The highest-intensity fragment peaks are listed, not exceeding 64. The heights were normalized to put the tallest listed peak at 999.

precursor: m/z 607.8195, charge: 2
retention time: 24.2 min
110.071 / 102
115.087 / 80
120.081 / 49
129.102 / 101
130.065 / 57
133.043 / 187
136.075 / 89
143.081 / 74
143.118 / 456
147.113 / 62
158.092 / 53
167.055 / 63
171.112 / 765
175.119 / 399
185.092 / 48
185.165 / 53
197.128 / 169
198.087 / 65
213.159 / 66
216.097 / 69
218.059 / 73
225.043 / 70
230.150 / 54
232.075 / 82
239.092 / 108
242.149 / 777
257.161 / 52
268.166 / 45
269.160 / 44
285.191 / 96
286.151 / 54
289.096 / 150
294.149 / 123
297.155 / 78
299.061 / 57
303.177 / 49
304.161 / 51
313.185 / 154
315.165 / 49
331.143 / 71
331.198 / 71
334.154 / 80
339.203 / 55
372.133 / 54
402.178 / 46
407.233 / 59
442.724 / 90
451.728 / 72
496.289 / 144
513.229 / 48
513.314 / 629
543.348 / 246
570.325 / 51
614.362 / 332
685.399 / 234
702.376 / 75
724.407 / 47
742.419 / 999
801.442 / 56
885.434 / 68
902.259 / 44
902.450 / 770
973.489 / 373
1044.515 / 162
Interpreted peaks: y1 +R 175.119, y2 +Q 303.177, y4 +PL 513.314, y5 +T 614.362, y6 +A 685.399, y7 +G 742.419, y8 +C[Carbamidomethyl] 902.450, y8 2+ 451.728, y9 +A 973.489, y10 +A 1044.515, b2 +GL 171.112, b3 +A 242.149, b4 +A 313.185, y1-NH3 158.092, y2-NH3 286.151, y4-NH3 496.289, y7-H2O 724.407, y8-H2O 2+ 442.724, a2 143.118, a4 285.191, internal AA-CO 115.087, internal AA 143.081, internal C[Carbamidomethyl]G 218.059, internal AC[Carbamidomethyl] 232.075, internal AC[Carbamidomethyl]G 289.096, internal PLQ 339.203, imm(C(cam)) 133.043
Leading candidate: GLAAC[Carbamidomethyl]GATPLQR
Estimated confidence: confident
Lower-ranked matches: -
Modified residues: carbamidomethylation on C5
Calculated monoisotopic mass: 1213.6237 Da
Mass error: +0.6 ppm
Bonds covered: 9 of 11
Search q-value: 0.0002
Observed mass: 1213.624 Da

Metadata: Proteolysis was carried out with trypsin. The spectra come from Q Exactive, and fragmentation was by HCD.